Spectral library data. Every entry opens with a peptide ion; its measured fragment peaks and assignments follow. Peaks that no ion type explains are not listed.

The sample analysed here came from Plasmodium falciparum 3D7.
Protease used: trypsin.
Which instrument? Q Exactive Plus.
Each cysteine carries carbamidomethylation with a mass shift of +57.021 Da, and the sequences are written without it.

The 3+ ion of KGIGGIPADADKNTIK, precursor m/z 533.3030
129.103 999 y1-H2O+
130.087 325 y1-NH3+
141.102 157 b3-H2O++
147.113 489 y1+
169.098 185 b2-NH3+
186.124 96 b2+
228.135 110 GIG internal
260.197 69 y2+
284.125 236 PAD internal
285.156 186 GIGG internal
299.208 90 b3+
355.163 94 PADA internal
395.231 131 y7++
413.251 228 b5+
452.740 96 y8++
475.293 103 y4+
498.341 283 a6+
509.312 101 b6-NH3+
526.336 876 b6+
527.630 108 parent-NH3+++
527.779 76 y10-H2O++
536.787 559 y10++
603.386 118 y5+
669.852 88 b14++
694.425 66 b8+
718.410 157 y6+
735.398 67 y15++
789.447 154 y7+
809.451 144 b9+
904.478 256 y8+
975.508 160 y9+
1072.567 401 y10+
Conf.: secure

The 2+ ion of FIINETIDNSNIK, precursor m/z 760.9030
120.081 558 immonium F
129.103 116 y1-H2O+
130.087 42 y1-NH3+
147.113 84 y1+
187.144 14 TI-CO internal
200.140 15 IN-CO internal
202.083 23 NS internal
215.140 27 TI internal
228.135 137 IN internal
233.165 999 a2+
244.093 91 NE internal
260.197 43 y2+
261.160 702 b2+
316.126 14 NSN internal
327.131 21 NET-H2O internal
345.141 22 NET internal
357.177 77 INE internal
374.242 108 b3+
431.153 22 DNSN internal
443.263 53 y4-H2O+
461.272 102 y4+
488.289 23 b4+
575.317 206 y5+
617.330 25 b5+
690.343 274 y6+
701.350 21 b6-NH3+
803.428 269 y7+
886.474 18 y8-H2O+
887.441 20 y8-NH3+
904.477 469 y8+
1015.502 71 y9-H2O+
1033.518 241 y9+
1129.542 56 b10-H2O+
1130.538 108 b10-NH3+
1147.562 512 b10+
1242.638 26 y11-H2O+
1260.644 449 y11+
Conf.: secure

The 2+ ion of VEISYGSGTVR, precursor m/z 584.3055
102.055 60 immonium E
136.076 219 immonium Y
158.093 13 y1-NH3+
159.077 23 GT internal
175.120 125 y1+
201.124 678 a2+
215.140 86 EI-CO internal
223.108 50 SY-CO internal
229.119 946 b2+
243.135 11 EI internal
251.103 32 SY internal
257.161 10 y2-NH3+
342.203 60 b3+
411.223 36 b4-H2O+
429.234 26 b4+
432.259 53 y4+
519.292 75 y5+
559.286 27 y6-NH3+
576.312 557 y6+
739.374 434 y7+
808.396 41 y8-H2O+
826.407 999 y8+
921.477 29 y9-H2O+
939.492 705 y9+
1050.522 26 y10-H2O+
1051.519 27 y10-H2O+ M+1
1068.537 92 y10+
Conf.: secure

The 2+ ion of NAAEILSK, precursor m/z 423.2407
102.055 171 immonium E
115.087 69 AA-CO internal
129.103 999 y1-H2O+
130.087 418 y1-NH3+
143.082 73 AA internal
147.113 624 y1+
158.093 930 a2+
173.129 282 LS-CO internal
183.114 112 LS-H2O internal
186.088 402 b2+
201.087 191 AE internal
201.124 217 LS internal
215.139 111 EI-CO internal
216.135 126 y2-H2O+
234.145 619 y2+
240.099 69 b3-NH3+
243.134 100 EI internal
257.125 82 b3+
272.125 70 AAE internal
314.172 263 AEI internal
347.230 618 y3+
460.314 270 y4+
571.346 191 y5-H2O+
589.357 424 y5+
660.393 814 y6+
731.431 208 y7+
Conf.: secure

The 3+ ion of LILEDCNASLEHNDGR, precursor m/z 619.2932
102.056 35 immonium E
110.072 79 immonium H
133.043 44 immonium C(cam)
158.092 22 y1-NH3+
175.119 57 y1+
199.181 999 a2+
215.139 153 LE-CO internal
227.067 22 ED-H2O internal
227.176 440 b2+
232.141 324 y2+
243.134 110 LE internal
245.078 20 ED internal
275.081 28 CN internal
276.065 47 DC internal
340.260 27 b3+
346.118 33 CNA internal
347.167 44 y3+
358.163 52 LED internal
390.107 33 DCN internal
461.146 33 DCNA internal
461.211 131 y4+
464.215 29 y8++
499.739 23 y9++
556.760 28 y10++
598.271 244 y5+
628.260 31 y11-NH3++
636.773 138 y11++
685.283 20 y12-H2O++
685.775 55 y12-NH3++
694.287 215 y12++
709.299 23 y6-H2O+
727.313 197 y6+
749.803 76 y13-H2O++
758.808 151 y13++
806.347 29 y14-H2O++
806.840 77 y14-NH3++
815.352 373 y14++
840.398 157 y7+
871.901 20 y15++
927.431 315 y8+
998.469 154 y9+
1112.508 90 y10+
1272.549 32 y11+
1387.569 43 y12+
Conf.: secure